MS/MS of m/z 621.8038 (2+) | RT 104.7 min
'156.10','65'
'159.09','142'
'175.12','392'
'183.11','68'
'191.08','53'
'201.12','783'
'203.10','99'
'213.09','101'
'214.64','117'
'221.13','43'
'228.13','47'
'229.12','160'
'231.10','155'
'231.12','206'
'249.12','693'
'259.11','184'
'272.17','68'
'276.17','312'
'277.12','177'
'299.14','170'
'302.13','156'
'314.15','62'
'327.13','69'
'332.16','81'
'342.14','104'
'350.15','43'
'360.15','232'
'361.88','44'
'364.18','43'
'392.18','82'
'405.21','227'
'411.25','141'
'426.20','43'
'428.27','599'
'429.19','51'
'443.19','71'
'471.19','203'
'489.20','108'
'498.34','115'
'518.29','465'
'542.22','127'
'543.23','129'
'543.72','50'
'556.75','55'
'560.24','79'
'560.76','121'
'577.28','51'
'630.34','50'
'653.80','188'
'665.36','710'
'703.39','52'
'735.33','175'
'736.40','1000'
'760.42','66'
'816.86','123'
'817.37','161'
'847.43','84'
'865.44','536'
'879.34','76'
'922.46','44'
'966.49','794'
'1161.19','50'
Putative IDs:
  EFTEAFLETR (almost certain, 99%)
Mods: none; Mass error: +0.2 ppm; Intensity explained: 56%; Bonds covered: 8 of 9; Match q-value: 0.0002; Protein match: Soluble hydrogenase small subunit (shyS, O67529); Residues: 38-47; Species: Aquifex aeolicus
Peak labels:
175.12,y1+
276.17,y2+
405.21,y3+
518.29,y4+
665.36,y5+
736.40,y6+
865.44,y7+
966.49,y8+
277.12,b2+
847.43,y7-H2O+
259.11,b2-H2O+
360.15,b3-H2O+
489.20,b4-H2O+
560.24,b5-H2O+
249.12,a2+
203.10,internal TE-CO
213.09,internal TE-H2O
231.10,internal TE
302.13,internal TEA

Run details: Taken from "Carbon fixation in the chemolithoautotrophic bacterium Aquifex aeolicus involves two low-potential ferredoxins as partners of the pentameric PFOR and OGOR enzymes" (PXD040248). The biological source of the sample is Aquifex aeolicus. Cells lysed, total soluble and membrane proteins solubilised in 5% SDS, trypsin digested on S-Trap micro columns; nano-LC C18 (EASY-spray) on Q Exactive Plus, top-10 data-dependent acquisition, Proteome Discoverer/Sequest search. The sample: strain: VF5; material: cells; medium: SME mineral medium with H2/CO2 and thiosulfate; time: late exponential phase; extract: soluble fraction. Digestion: trypsin. The spectra were recorded with HCD fragmentation.